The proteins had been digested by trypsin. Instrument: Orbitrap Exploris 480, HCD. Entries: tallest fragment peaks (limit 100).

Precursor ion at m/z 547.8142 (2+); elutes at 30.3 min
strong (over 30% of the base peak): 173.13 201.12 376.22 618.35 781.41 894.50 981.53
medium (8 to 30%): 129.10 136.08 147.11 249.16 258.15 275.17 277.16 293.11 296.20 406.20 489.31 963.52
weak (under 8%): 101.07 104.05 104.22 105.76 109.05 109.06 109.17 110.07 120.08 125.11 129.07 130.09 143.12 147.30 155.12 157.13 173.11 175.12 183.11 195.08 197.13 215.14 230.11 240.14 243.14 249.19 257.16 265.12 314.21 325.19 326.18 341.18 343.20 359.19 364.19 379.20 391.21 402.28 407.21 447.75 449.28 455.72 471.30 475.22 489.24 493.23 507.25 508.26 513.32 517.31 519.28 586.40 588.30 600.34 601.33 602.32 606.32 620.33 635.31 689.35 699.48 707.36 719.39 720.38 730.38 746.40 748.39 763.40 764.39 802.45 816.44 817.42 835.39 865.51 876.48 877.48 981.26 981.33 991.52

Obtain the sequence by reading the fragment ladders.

The precursor ion (m/z 547.8142, charge 2+) has a neutral mass of 1093.614 Da.

With water plus a proton (19.018) as the starting point, the y ladder from the C-terminus reads:
y1 147.11: +128.09 = K
y2 275.17: +128.06 = Q
y3 376.22: +101.05 = T
y4 489.31: +113.09 = L/I
y5 618.35: +129.04 = E
y6 781.41: +163.06 = Y
y7 894.50: +113.09 = L/I
y8 981.53: +87.03 = S
Step from the final y ion to the whole peptide (MH+): 113.09 = L/I

b ladder, read from the N-terminal end, beginning with a proton (1.007):
b2 201.12: +200.11 = possibly L/I + S, or T + V (order not shown)
b3 314.21: +113.09 = L/I
b5 606.32: +292.11 = possibly E + Y (order not shown)

The matched sequence, LSLYELTQK, has a theoretical mass of 1093.602 Da. Note that the steps do not separate L from I.

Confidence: confident
Fragment assignments: 101.07 = immonium Q; 129.10 = y1-H2O+; 130.09 = y1-NH3+; 136.08 = immonium Y; 147.11 = y1+; 173.13 = a2+; 183.11 = b2-H2O+; 197.13 = int. LT-H2O; 201.12 = b2+; 215.14 = int. LT; 230.11 = int. TQ; 243.14 = int. EL; 249.16 = int. LY-CO; 257.16 = y2-H2O+; 258.15 = y2-NH3+; 265.12 = int. YE-CO; 275.17 = y2+; 277.16 = int. LY; 293.11 = int. YE; 296.20 = b3-H2O+; 314.21 = b3+; 325.19 = int. LTQ-H2O; 343.20 = int. LTQ; 359.19 = y3-NH3+; 364.19 = int. SLY; 376.22 = y3+; 391.21 = y6++; 406.20 = int. LYE; 447.75 = y7++; 471.30 = y4-H2O+; 489.31 = y4+; 493.23 = int. SLYE; 507.25 = int. YELT; 519.28 = int. LYEL; 588.30 = b5-H2O+; 600.34 = y5-H2O+; 601.33 = y5-NH3+; 606.32 = b5+; 618.35 = y5+; 763.40 = y6-H2O+; 764.39 = y6-NH3+; 781.41 = y6+; 876.48 = y7-H2O+; 877.48 = y7-NH3+; 894.50 = y7+; 963.52 = y8-H2O+; 981.53 = y8+